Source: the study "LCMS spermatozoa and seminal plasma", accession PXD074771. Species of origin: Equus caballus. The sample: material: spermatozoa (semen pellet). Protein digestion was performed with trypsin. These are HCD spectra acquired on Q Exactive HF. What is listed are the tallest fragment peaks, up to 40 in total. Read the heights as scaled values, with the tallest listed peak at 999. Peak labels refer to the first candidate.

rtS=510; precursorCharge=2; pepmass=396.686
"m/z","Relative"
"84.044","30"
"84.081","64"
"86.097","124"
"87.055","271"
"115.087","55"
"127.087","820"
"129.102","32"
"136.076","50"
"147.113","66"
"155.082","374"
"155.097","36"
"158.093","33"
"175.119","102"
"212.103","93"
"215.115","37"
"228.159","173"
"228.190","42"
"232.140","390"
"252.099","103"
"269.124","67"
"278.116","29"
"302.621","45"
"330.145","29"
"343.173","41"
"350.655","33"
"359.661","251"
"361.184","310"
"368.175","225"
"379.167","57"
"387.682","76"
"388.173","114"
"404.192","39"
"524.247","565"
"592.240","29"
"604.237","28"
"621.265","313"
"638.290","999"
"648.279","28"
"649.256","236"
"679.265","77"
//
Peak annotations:
175.119 → y1
232.140 → y2
361.184 → y3
524.247 → y4
638.290 → y5
368.175 → y6^2
155.082 → b2
269.124 → b3
158.093 → y1-17
215.115 → y2-17
343.173 → y3-18
621.265 → y5-17
359.661 → y6-17^2
252.099 → b3-17
127.087 → a2
387.682 → parent-18^2
388.173 → parent-17^2
212.103 → int. PN
278.116 → int. NY
84.044 → immonium E-18
87.055 → immonium N
136.076 → immonium Y
Peptide: GPNYEGR - 99%
Molecular formula: C33H49N11O12 | Calculated monoisotopic mass: 791.3562 Da | Intensity explained: 82% | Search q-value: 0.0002 | Species: Equus caballus | Neutral mass: 791.357 Da | Residues whose order the peaks leave open: none